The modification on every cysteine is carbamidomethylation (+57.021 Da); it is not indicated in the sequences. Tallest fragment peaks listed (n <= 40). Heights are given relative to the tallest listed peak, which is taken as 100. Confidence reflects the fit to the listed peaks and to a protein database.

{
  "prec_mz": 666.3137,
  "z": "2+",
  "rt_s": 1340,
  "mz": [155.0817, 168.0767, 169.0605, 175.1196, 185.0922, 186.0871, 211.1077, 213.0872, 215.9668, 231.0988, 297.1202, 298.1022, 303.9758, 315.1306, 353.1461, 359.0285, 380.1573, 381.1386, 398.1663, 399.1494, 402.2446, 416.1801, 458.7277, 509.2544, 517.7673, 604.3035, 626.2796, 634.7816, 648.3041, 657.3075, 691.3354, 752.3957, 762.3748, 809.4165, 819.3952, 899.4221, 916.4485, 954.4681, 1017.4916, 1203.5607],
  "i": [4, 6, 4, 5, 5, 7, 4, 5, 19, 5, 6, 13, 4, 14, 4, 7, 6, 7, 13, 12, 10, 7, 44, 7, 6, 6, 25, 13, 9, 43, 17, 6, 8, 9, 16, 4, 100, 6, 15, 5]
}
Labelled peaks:
155.0817 int PG
168.0767 b_2-H2O+
169.0605 b_2-NH3+
175.1196 y_1+
186.0871 b_2+
213.0872 int ET-H2O
231.0988 int ET
297.1202 b_3-H2O+
298.1022 b_3-NH3+
315.1306 b_3+
398.1663 b_4-H2O+
399.1494 b_4-NH3+
402.2446 y_3+
416.1801 b_4+
458.7277 y_9++
509.2544 y_10++
604.3035 y_5+
657.3075 parent-H2O++
691.3354 y_6+
762.3748 y_7+
819.3952 y_8+
899.4221 y_9-NH3+
916.4485 y_9+
1017.4916 y_10+
1203.5607 y_12+
ID: QGETPGASSDLNR - secure, 99%
Mods: none
Bonds covered: 10 of 12
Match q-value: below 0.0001
Precursor neutral mass: 1330.613 Da

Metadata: Sample organism: Bos taurus. Conditions of this sample: material: testes parenchyma. Enzyme used for proteolysis: trypsin. The fragmentation method was HCD, and the measurements were made on Q Exactive.